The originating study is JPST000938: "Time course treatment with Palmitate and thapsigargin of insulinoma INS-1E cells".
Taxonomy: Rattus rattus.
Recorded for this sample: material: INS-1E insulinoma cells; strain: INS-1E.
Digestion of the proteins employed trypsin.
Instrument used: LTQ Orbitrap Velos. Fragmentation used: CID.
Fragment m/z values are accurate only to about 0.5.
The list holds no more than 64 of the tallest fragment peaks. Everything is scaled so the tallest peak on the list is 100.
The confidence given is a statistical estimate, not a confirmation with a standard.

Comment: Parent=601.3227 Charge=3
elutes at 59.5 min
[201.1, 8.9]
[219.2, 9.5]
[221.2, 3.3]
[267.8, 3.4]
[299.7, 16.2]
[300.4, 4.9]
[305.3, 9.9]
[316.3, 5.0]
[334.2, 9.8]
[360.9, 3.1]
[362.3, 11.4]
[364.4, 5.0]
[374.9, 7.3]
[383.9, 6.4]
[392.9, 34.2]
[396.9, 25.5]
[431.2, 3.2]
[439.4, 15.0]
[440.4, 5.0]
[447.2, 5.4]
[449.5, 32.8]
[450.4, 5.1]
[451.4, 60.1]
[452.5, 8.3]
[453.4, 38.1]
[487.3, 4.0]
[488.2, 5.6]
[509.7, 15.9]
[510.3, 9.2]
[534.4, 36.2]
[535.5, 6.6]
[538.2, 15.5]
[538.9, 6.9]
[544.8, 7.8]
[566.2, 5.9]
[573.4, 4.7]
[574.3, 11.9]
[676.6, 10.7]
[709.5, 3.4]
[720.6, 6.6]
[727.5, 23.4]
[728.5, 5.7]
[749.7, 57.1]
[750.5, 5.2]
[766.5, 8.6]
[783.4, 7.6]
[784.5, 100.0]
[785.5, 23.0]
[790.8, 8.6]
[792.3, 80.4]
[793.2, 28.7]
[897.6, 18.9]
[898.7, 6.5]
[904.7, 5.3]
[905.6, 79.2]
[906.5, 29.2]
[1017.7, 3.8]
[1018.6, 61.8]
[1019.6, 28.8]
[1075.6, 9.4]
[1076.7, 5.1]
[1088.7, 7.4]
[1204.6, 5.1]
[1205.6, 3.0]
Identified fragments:
451.4 → y1 +K[iTRAQ8plex]
299.7 → y2 2+ +M[Oxidation]
727.5 → y3 +E
364.4 → y3 2+
784.5 → y4 +G
392.9 → y4 2+
897.6 → y5 +L
449.5 → y5 2+
362.3 → b1 +[iTRAQ8plex]-G
574.3 → b3 +PD
396.9 → b4 2+ +W[Dioxidation]
905.6 → b5 +I
453.4 → b5 2+
1018.6 → b6 +L
509.7 → b6 2+
1075.6 → b7 +G
538.2 → b7 2+
1204.6 → b8 +E
676.6 → b9 2+ +M[Oxidation]
709.5 → y3-H2O
766.5 → y4-H2O
452.5 → y1 isotope
728.5 → y3 isotope
785.5 → y4 isotope
898.7 → y5 isotope
906.5 → b5 isotope
1019.6 → b6 isotope
1076.7 → b7 isotope
1205.6 → b8 isotope
Rank 1: [iTRAQ8plex]-GPDW[Dioxidation]ILGEM[Oxidation]K[iTRAQ8plex], fairly confident, 90%
Modifications: an iTRAQ 8-plex tag on the N-terminus, dioxidation on W4, oxidation on M9 and an iTRAQ 8-plex tag on K10 | Elemental formula: C66[13C]14H128N18[15N]2O24S | Monoisotopic mass: 1800.9541 Da | Bond coverage: 8 of 9 | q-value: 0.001 | Protein match: NADH dehydrogenase [ubiquinone] flavoprotein 1, mitochondrial (Ndufv1, A0A8I6ALF5) | Location: 72-81 | Precursor neutral mass: 1800.946 Da